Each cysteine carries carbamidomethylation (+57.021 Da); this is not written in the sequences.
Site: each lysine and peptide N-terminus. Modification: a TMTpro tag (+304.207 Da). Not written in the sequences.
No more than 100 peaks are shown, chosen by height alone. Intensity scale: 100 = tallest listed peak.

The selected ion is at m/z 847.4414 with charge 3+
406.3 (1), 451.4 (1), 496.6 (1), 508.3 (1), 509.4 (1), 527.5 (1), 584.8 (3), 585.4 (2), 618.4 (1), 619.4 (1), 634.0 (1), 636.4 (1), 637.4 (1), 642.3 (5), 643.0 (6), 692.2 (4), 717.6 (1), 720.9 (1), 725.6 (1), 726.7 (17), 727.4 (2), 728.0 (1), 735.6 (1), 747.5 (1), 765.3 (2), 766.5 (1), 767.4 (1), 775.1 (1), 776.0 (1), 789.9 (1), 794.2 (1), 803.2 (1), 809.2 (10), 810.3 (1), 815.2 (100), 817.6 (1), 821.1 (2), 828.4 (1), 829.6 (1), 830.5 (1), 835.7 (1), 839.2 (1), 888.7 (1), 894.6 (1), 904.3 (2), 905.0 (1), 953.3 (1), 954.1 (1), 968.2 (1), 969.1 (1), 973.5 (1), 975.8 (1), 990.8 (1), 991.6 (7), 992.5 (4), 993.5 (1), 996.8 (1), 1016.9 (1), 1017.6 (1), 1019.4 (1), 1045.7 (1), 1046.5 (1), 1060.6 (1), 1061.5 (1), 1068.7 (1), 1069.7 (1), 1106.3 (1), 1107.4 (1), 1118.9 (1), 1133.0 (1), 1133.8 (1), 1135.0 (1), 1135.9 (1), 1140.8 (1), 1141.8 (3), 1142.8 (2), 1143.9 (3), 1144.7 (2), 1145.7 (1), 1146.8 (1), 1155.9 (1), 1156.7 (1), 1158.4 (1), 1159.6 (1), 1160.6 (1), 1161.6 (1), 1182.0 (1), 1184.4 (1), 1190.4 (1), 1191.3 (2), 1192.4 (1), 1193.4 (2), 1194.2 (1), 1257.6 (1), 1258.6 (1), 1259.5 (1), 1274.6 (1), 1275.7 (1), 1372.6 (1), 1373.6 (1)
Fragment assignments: 991.6 y6, 584.8 b6 2+, 642.3 b7 2+ +D, 692.2 b8 2+ +V, 726.7 b9-H3PO4 2+, 815.2 parent-H3PO4 3+, 992.5 y6 isotope
Leading candidate: TSGAKDDVS(ph)PEEQGK
Certainty: confident, 98%
Next best: none in contention
Mods: phosphorylation on S9; Molecular formula: C86[13C]21H178N21[15N]6O40P; Monoisotopic mass: 2539.2989 Da; Error: +1.4 ppm; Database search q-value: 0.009; Neutral mass: 2539.302 Da

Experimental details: Organism: Rattus norvegicus. Conditions of this sample: strain: Sprague Dawley; material: supraoptic nucleus (neuronal cell bodies); group: treatments mixed within TMT plex: control and 48 h water deprivation; fraction: 13. The digestion used trypsin. Measured on Orbitrap Fusion Lumos (CID). The fragment scans are low resolution (about ±0.5 m/z).